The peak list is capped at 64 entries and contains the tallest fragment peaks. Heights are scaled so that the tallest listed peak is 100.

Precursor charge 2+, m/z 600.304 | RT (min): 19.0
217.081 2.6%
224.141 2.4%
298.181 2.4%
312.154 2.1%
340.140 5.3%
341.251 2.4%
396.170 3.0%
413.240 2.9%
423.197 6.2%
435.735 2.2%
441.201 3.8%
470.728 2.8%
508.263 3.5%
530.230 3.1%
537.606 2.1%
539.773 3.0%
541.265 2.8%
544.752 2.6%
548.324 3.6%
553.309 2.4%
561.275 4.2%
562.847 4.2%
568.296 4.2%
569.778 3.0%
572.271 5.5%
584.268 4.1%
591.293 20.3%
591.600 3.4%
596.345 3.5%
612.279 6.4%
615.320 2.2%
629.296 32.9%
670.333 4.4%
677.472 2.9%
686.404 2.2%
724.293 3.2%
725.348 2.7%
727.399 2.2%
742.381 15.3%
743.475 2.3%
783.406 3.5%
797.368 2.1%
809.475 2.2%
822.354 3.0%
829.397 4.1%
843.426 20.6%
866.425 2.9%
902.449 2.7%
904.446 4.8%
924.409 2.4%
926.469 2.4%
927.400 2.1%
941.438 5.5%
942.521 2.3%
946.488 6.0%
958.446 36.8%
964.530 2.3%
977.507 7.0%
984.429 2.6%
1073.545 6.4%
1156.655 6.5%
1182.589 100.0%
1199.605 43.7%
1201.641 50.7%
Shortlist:
- QLDTLGN(-17.03)DKGR | 70%
- another sequence or form | 30%
Neutral mass: 1198.593 Da
Identified fragments:
b(2)-H2O: 224.141
b(4)-NH3: 441.201
y(9)-H2O 2+: 470.728
b(5)-H2O: 553.309
y(5): 572.271
prec-H2O 2+: 591.293
y(6)-NH3: 612.279
y(6): 629.296
b(7): 725.348
y(7): 742.381
b(8)-H2O: 822.354
y(8): 843.426
y(9)-NH3: 941.438
y(9): 958.446

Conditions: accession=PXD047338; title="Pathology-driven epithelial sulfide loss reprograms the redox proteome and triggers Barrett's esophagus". The sample under study is from Homo sapiens. The sample: material: esophageal biopsy. The protease here was trypsin. The peptides were measured on timsTOF Pro 2.